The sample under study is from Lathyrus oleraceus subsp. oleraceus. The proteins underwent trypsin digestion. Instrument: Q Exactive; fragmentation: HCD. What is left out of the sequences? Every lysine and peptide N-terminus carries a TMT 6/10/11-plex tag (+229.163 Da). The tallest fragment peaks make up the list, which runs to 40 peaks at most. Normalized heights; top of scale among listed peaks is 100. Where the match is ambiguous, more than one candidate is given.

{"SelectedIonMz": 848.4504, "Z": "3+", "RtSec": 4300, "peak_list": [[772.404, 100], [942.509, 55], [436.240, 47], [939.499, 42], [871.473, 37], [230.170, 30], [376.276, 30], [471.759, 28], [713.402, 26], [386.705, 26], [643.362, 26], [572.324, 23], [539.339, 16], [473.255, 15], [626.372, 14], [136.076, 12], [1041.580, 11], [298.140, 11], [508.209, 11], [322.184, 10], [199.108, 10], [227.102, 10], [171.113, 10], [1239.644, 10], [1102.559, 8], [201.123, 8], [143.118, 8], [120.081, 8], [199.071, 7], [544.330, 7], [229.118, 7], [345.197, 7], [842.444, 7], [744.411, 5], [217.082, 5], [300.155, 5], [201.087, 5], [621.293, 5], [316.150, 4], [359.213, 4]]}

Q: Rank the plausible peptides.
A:
1. DQVAEVAVESLAYPESSYK, confident

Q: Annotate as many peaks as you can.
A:
| m/z | ion |
|---|---|
| 136.08 | imm. Y |
| 143.12 | int(VA-CO) |
| 171.11 | int(VA) |
| 199.07 | int(ES-H2O) |
| 199.11 | int(PE-CO) |
| 201.09 | int(AE) |
| 201.12 | int(SL) |
| 217.08 | int(ES) |
| 227.10 | int(PE) |
| 229.12 | int(EV) |
| 230.17 | whole tag |
| 298.14 | int(VES-H2O) |
| 300.16 | int(VAE) |
| 316.15 | int(VES) |
| 345.20 | b1 |
| 376.28 | y1 |
| 473.26 | b2 |
| 539.34 | y2 |
| 544.33 | a3 |
| 572.32 | b3 |
| 626.37 | y3 |
| 643.36 | b4 |
| 713.40 | y4 |
| 744.41 | a5 |
| 772.40 | b5 |
| 842.44 | y5 |
| 871.47 | b6 |
| 939.50 | y6 |
| 942.51 | b7 |
| 1041.58 | b8 |
| 1102.56 | y7 |
| 1239.64 | b10-H2O |